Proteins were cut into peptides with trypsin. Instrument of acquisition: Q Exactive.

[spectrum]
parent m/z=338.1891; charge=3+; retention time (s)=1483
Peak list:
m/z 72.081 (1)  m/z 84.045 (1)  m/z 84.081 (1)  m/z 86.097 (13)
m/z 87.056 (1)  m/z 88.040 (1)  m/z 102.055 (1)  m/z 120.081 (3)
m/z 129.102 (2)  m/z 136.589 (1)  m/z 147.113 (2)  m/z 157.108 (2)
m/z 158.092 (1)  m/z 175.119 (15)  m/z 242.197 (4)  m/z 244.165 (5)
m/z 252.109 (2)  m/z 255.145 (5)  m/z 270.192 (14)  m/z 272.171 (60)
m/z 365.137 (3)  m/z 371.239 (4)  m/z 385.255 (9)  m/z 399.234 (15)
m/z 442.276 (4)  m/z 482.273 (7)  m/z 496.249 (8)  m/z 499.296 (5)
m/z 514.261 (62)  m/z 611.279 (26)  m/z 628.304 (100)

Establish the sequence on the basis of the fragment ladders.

Neutral precursor mass: 1011.545 Da, from m/z 338.1891 at charge 3+.

For the y series, read from the C-terminus and start from water plus a proton (19.018):
y1 175.119: +156.101 = R
y2 272.171: +97.052 = P
y3 385.255: +113.084 = L/I
y4 499.296: +114.041 = N
Subtract the last y ion from the whole peptide (MH+): 513.26 = an open gap

b ions in order from the N-terminus, measured from a proton (1.007):
b2 270.192: +269.185 = a gap that fits L/I + R (order open)
b3 399.234: +129.042 = E
b4 514.261: +115.027 = D
b5 628.304: +114.043 = N
Step from the last b ion to MH+ less water: 366.24 = an open gap

These steps get as far as [gap 269.185]EDNLPR, leaving the gaps open. Leu and Ile weigh the same, so both are written L.

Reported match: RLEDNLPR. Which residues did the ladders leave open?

269.185 = RL (calculated 269.185)
Calculated mass 1011.546 Da; observed 1011.545 Da.

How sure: firm
Peak labels: 84.05 -> Imm-E-H2O | 86.10 -> Imm-L/I | 87.06 -> Imm-N | 88.04 -> Imm-D | 102.06 -> Imm-E | 136.59 -> y2++ | 157.11 -> y1-H2O | 158.09 -> y1-NH3 | 175.12 -> y1 | 242.20 -> a2 | 255.15 -> y2-NH3 | 270.19 -> b2 | 272.17 -> y2 | 371.24 -> a3 | 385.26 -> y3 | 399.23 -> b3 | 482.27 -> y4-NH3 | 496.25 -> b4-H2O | 499.30 -> y4 | 514.26 -> b4 | 611.28 -> b5-NH3 | 628.30 -> b5